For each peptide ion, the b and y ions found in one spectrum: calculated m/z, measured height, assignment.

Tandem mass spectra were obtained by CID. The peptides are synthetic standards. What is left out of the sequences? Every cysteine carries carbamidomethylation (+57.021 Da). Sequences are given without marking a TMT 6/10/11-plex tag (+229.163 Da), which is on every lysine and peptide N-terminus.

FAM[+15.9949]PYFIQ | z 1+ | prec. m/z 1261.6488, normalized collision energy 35
377.239 4 b1
448.276 11 b2
595.311 23 b3
667.345 10 y5
814.380 2 y6
855.427 12 b5
885.417 2 y7
1002.496 49 b6
1115.580 100 b7

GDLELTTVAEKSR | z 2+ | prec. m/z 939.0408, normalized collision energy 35
287.192 5 b1
402.219 76 b2
515.303 18 b3
560.830 4 y8²⁺
617.372 14 y9²⁺
619.409 46 y3
644.345 85 b4
681.893 3 y10²⁺
738.435 100 y11²⁺
748.451 16 y4
757.429 42 b5
795.949 7 y12²⁺
808.469 20 b11²⁺
819.489 43 y5
851.985 33 b12²⁺
858.477 28 b6
918.557 29 y6
959.525 18 b7
1019.605 41 y7
1058.593 20 b8
1120.652 63 y8
1129.630 18 b9
1233.736 56 y9
1258.673 27 b10
1362.779 21 y10
1475.863 58 y11
1590.890 6 y12
1615.931 4 b11
1702.963 10 b12

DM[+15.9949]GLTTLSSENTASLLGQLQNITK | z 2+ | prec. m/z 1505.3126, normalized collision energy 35
477.323 17 y2
590.407 10 y3
662.338 7 b4
704.450 28 y4
763.386 7 b5
832.509 21 y5
864.433 10 b6
945.593 34 y6
977.518 17 b7
1064.550 10 b8
1073.652 14 y7
1130.673 100 y8
1151.582 3 b9
1243.757 52 y9
1280.624 17 b10
1356.841 28 y10
1394.667 17 b11
1443.873 52 y11
1514.910 14 y12
1566.752 14 b13
1615.958 17 y13
1653.784 10 b14
1730.001 28 y14
1766.868 10 b15
1859.044 10 y15
1879.952 24 b16
1936.974 3 b17
1946.076 24 y16

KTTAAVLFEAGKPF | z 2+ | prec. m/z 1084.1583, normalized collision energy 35
572.379 1 b7²⁺
587.428 5 b1
677.418 4 y4
688.476 2 b2
710.434 1 b9²⁺
745.953 2 b10²⁺
748.456 7 y5
774.464 1 b11²⁺
789.523 2 b3
790.948 1 y13²⁺
860.561 5 b4
877.498 3 y6
931.598 11 b5
953.092 100 b12²⁺
1001.619 3 b13²⁺
1024.567 4 y7
1030.666 9 b6
1137.651 4 y8
1143.750 8 b7
1236.719 2 y9
1290.819 5 b8
1307.756 2 y10
1378.793 2 y11
1419.861 10 b9
1479.841 1 y12
1490.898 5 b10
1547.920 4 b11
1580.889 3 y13